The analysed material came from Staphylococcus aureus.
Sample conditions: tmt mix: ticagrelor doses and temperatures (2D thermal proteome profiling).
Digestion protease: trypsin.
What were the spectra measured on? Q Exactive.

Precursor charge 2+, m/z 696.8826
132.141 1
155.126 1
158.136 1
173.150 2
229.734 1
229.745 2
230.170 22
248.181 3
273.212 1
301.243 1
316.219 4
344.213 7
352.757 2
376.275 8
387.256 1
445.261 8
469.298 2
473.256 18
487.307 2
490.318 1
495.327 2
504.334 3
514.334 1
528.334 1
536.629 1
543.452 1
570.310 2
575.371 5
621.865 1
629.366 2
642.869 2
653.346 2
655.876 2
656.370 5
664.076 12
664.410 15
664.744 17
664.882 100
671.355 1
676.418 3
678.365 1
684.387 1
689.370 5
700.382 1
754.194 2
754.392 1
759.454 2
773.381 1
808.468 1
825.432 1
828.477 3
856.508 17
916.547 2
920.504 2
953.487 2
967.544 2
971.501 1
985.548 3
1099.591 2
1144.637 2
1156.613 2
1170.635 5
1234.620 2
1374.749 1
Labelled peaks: y1 at 376.275, y2 at 504.334, y3 at 575.371, y4 at 676.418, y6 at 920.504, b1 at 344.213, b2 at 473.256, b3 at 570.310, y2-NH3 at 487.307, y5-CH4SO at 759.454, y6-CH4SO at 856.508, y7-CH4SO at 985.548, b4-CH4SO at 653.346, b5-CH4SO at 754.392, b6-CH4SO at 825.432, b7-CH4SO at 953.487, a1 at 316.219, a2 at 445.261, precursor-CH4SO++ at 664.882, tag ion at 230.170
Sequence: [+229.1629]-NEPM[+15.9949]TAQK[+229.1629]
Certainty: 99%
Modifications: a TMT 6/10/11-plex tag on the N-terminus, oxidation on M4 and a TMT 6/10/11-plex tag on K8; Elemental formula: C53[13C]8H103N13[15N]2O19S; Theoretical neutral mass: 1391.7484 Da; Precursor error: +1.6 ppm; Share of listed intensity explained: 65%; Bonds covered: 7 of 7; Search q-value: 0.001; Measured neutral mass: 1391.751 Da